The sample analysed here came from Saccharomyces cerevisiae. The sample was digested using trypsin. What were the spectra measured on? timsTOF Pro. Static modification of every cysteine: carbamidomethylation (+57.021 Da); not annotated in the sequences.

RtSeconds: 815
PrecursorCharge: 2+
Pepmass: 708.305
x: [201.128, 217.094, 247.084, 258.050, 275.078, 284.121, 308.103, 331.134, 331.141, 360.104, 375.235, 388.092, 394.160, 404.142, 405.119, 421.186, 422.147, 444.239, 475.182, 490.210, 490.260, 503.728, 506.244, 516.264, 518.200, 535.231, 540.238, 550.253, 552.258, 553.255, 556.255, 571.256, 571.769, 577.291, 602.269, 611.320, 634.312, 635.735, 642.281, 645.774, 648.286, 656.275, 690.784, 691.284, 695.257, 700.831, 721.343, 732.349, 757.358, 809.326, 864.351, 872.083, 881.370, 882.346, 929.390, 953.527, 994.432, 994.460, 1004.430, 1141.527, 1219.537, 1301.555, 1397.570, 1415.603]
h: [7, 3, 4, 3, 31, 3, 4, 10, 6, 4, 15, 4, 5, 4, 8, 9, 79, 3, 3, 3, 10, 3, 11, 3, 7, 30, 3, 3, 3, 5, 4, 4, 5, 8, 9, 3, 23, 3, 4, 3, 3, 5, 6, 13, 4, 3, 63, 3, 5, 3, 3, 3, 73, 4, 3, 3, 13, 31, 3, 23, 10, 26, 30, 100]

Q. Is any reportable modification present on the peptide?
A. Nope.

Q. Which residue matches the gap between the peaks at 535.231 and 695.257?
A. The gap is 160.026, which matches cysteine (C) with carbamidomethylation, residue mass 160.031.

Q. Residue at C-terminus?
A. Arginine (R)

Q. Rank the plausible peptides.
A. NCFICSGSDSLR - confident

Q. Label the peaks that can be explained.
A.
y3 +SLR: 375.235
y4 +D: 490.260
y5 +S: 577.291
y6 +G: 634.312
y7 +S: 721.343
y8 +C: 881.370
y9 +I: 994.460
y10 +F: 1141.527
y11 +C: 1301.555
b2 +NC: 275.078
b3 +F: 422.147
b4 +I: 535.231
b5 +C: 695.257
y8-17: 864.351
y11-18^2+: 642.281
b2-17: 258.050
b3-17: 405.119
b4-17: 518.200
a2: 247.084
prec: 1415.603
int. CF: 308.103
int. CFI: 421.186

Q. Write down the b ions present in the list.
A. b2, b3, b4 and b5.

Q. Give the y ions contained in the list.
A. y3, y4, y5, y6, y7, y8, y9, y10 and y11.